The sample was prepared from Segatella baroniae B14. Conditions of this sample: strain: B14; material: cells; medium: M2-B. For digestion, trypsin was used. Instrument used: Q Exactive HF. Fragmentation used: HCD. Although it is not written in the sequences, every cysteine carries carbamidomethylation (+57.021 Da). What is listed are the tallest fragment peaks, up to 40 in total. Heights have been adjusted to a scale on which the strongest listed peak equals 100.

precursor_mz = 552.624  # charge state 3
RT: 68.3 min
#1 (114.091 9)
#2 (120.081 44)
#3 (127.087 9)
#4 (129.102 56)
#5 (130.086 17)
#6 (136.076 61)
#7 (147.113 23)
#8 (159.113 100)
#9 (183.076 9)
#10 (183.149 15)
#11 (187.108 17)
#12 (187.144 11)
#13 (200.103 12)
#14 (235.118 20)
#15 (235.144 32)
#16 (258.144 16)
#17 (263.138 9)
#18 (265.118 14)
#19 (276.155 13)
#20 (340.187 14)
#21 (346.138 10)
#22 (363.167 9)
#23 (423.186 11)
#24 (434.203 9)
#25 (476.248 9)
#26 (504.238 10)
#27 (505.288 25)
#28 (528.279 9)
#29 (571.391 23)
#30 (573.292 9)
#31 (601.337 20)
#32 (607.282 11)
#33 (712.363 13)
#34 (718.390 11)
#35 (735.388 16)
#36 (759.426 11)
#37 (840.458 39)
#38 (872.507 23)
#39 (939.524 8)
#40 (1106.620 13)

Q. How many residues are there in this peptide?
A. The peptide is 14 residues long.

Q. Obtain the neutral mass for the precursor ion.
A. 1654.850 Da, found by subtracting 1.00728 from the m/z and multiplying the difference by 3.

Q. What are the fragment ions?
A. 120.081 F immonium | 129.102 y1-H2O | 130.086 y1-NH3 | 147.113 y1 | 159.113 a2 | 187.108 b2 | 235.118 int PH | 258.144 y2-H2O | 276.155 y2 | 505.288 y8++ | 718.390 int PHLQEL | 735.388 y12++ | 759.426 y6 | 872.507 y7 | 1106.620 y9

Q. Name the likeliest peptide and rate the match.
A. SVFTDPHLQELIEK 0.99

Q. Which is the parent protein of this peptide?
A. Multidrug resistance protein, FusA/NodT family (PBR_1678, D8DVS0), residues 62 to 75.